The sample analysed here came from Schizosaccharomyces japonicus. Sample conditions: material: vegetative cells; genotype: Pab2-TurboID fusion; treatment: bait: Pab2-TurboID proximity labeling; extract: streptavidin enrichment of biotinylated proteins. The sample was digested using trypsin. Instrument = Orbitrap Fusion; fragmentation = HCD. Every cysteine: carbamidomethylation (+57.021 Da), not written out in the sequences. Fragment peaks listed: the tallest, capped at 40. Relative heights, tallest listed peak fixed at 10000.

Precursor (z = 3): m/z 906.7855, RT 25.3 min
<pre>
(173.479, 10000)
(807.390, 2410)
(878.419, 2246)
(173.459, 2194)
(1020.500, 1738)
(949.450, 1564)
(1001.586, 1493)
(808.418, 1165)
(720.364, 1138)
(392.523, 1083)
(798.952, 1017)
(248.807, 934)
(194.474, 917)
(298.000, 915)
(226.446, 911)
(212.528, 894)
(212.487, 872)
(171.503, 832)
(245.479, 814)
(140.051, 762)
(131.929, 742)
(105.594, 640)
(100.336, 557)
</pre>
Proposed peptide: VSKPAEDVPVSATGTSTAAAASN(deam)GASTAAK
Probability correct: 50%
Close rivals: another sequence or form [50%]
Observed mass: 2717.335 Da
Assigned peaks:
| m/z | ion |
|---|---|
| 720.364 | y8 |
| 807.390 | y9 |
| 878.419 | y10 |
| 949.450 | y11 |
| 1020.500 | y12 |
| 808.418 | b8-H2O |